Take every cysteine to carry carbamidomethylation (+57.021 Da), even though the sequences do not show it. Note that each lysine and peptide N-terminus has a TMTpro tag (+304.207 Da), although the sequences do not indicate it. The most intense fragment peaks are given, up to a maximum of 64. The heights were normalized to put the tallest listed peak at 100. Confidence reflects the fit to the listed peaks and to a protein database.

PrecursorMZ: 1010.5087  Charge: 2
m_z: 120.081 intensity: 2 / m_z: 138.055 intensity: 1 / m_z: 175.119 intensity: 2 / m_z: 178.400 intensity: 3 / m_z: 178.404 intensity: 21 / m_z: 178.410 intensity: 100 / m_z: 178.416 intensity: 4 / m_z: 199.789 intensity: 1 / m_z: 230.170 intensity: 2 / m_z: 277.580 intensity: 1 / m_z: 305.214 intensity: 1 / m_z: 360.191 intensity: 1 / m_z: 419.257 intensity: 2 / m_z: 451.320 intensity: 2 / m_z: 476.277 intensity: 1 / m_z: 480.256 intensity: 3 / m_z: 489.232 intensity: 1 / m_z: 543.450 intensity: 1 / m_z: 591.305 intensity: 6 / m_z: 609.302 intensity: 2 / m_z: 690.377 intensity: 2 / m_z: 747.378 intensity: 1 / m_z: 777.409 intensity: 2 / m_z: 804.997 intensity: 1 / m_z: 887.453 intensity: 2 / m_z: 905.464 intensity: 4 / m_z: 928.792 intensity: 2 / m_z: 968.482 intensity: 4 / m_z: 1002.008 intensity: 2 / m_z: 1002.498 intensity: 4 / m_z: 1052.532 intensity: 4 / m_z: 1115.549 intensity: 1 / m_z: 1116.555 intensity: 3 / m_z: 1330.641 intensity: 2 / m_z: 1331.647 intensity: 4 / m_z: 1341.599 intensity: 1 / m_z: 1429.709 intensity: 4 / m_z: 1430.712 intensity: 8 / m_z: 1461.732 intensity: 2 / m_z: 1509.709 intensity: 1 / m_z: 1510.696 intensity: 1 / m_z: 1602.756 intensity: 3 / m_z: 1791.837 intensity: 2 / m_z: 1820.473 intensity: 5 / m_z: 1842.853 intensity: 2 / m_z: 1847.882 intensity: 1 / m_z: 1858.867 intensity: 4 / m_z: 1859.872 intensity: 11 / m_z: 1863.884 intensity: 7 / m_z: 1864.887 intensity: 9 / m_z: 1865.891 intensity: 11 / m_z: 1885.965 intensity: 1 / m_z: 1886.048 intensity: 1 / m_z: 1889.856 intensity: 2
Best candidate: NGDVSQFPYVEFTGR 99%
Elemental formula: C85[13C]7H135N21[15N]2O28 | Calculated mass: 2019.0022 Da | Mass error: +0.3 ppm | Backbone bonds with an ion: 10 of 14 | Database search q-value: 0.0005 | Source protein: Transmembrane protein 106B (TMEM106B, Q9NUM4) | Residues: 42-56 | Organism: Homo sapiens | Precursor neutral mass: 2019.003 Da | Residues whose order the peaks leave open: P8-V10, F12-G14
Peak assignments: {"120.081": "imm(F)", "175.119": "y1", "305.214": "intact tag", "419.257": "b1", "476.277": "b2", "480.256": "y4", "591.305": "b3", "609.302": "y5", "690.377": "b4", "777.409": "b5", "887.453": "b6-H2O", "905.464": "b6", "968.482": "y8", "1052.532": "b7", "1115.549": "y9", "1330.641": "y11", "1429.709": "y12"}

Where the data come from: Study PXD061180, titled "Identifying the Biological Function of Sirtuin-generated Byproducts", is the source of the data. The sample is from Homo sapiens. Recorded for this sample: strain: HCT116; material: cell lysate; extract: soluble fraction after 48-58 °C heat gradient; multiplexed treatments: water control, O-acetyl-ADP-ribose, ADP-ribose, nicotinamide, NAD, AMP (1 mM each). Digestion: trypsin. Which instrument and fragmentation? Orbitrap Fusion Lumos and HCD.